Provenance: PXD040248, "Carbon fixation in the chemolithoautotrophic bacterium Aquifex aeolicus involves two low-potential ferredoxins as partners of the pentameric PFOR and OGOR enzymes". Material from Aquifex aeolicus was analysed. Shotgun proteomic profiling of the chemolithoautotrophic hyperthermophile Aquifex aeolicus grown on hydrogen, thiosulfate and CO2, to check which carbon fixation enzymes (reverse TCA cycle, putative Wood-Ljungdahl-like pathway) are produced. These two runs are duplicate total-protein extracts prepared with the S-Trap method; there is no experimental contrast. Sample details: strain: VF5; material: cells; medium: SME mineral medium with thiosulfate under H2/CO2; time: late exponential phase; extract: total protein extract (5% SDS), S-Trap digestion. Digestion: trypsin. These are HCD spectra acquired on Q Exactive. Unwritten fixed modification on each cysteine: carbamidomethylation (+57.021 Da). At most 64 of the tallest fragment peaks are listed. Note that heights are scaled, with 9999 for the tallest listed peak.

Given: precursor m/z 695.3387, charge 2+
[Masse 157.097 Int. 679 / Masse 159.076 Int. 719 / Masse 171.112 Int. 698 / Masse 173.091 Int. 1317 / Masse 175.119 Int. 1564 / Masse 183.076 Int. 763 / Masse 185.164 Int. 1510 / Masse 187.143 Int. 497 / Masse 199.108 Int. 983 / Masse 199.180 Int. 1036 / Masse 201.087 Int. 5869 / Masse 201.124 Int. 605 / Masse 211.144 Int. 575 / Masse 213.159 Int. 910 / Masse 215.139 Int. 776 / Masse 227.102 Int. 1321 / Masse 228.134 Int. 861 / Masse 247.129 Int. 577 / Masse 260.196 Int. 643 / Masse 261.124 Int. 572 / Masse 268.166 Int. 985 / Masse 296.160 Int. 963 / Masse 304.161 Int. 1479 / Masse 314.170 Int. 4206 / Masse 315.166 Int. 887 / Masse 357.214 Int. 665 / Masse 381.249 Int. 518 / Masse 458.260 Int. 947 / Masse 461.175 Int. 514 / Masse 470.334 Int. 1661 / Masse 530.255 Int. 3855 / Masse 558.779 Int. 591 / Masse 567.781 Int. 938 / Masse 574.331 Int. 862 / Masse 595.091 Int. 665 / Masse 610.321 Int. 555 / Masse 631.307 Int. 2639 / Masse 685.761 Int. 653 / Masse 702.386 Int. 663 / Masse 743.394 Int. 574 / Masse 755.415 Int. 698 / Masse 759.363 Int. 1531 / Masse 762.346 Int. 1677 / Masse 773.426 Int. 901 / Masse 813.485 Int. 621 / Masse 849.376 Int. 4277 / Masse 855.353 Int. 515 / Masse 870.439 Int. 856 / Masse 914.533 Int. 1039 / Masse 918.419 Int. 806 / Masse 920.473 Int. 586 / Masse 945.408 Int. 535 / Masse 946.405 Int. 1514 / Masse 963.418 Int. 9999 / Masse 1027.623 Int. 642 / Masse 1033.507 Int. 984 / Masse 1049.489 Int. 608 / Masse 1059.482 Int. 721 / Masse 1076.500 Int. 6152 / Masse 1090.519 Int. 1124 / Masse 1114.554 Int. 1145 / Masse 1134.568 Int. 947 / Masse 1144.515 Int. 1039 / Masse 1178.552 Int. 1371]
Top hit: EAIINSMTPEER
Match confidence: almost certain
Runners-up: -
Chemical formula: C57H96N16O22S
Mass error: +1.6 ppm
Explained intensity: 60%
Bond coverage: 9 of 11
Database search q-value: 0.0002
Protein: Signal recognition particle protein (ffh, O67615)
Species: Aquifex aeolicus
Measured neutral mass: 1388.663 Da
Peak annotations:
[Masse 157.097 Int. 679 n/a / Masse 159.076 Int. 719 n/a / Masse 171.112 Int. 698 internal TP-CO / Masse 173.091 Int. 1317 a2+ / Masse 175.119 Int. 1564 y1+ / Masse 183.076 Int. 763 b2-H2O+ / Masse 185.164 Int. 1510 n/a / Masse 187.143 Int. 497 n/a / Masse 199.108 Int. 983 internal TP / Masse 199.180 Int. 1036 n/a / Masse 201.087 Int. 5869 b2+ / Masse 201.124 Int. 605 n/a / Masse 211.144 Int. 575 n/a / Masse 213.159 Int. 910 n/a / Masse 215.139 Int. 776 n/a / Masse 227.102 Int. 1321 internal PE / Masse 228.134 Int. 861 internal IN / Masse 247.129 Int. 577 n/a / Masse 260.196 Int. 643 n/a / Masse 261.124 Int. 572 n/a / Masse 268.166 Int. 985 n/a / Masse 296.160 Int. 963 b3-H2O+ / Masse 304.161 Int. 1479 y2+ / Masse 314.170 Int. 4206 b3+ / Masse 315.166 Int. 887 internal INS / Masse 357.214 Int. 665 n/a / Masse 381.249 Int. 518 n/a / Masse 458.260 Int. 947 n/a / Masse 461.175 Int. 514 n/a / Masse 470.334 Int. 1661 n/a / Masse 530.255 Int. 3855 y4+ / Masse 558.779 Int. 591 n/a / Masse 567.781 Int. 938 n/a / Masse 574.331 Int. 862 n/a / Masse 595.091 Int. 665 n/a / Masse 610.321 Int. 555 b6-H2O+ / Masse 631.307 Int. 2639 y5+ / Masse 685.761 Int. 653 n/a / Masse 702.386 Int. 663 n/a / Masse 743.394 Int. 574 n/a / Masse 755.415 Int. 698 n/a / Masse 759.363 Int. 1531 b7+ / Masse 762.346 Int. 1677 y6+ / Masse 773.426 Int. 901 n/a / Masse 813.485 Int. 621 n/a / Masse 849.376 Int. 4277 y7+ / Masse 855.353 Int. 515 n/a / Masse 870.439 Int. 856 n/a / Masse 914.533 Int. 1039 n/a / Masse 918.419 Int. 806 n/a / Masse 920.473 Int. 586 n/a / Masse 945.408 Int. 535 y8-H2O+ / Masse 946.405 Int. 1514 n/a / Masse 963.418 Int. 9999 y8+ / Masse 1027.623 Int. 642 n/a / Masse 1033.507 Int. 984 n/a / Masse 1049.489 Int. 608 n/a / Masse 1059.482 Int. 721 y9-NH3+ / Masse 1076.500 Int. 6152 y9+ / Masse 1090.519 Int. 1124 n/a / Masse 1114.554 Int. 1145 n/a / Masse 1134.568 Int. 947 n/a / Masse 1144.515 Int. 1039 n/a / Masse 1178.552 Int. 1371 n/a]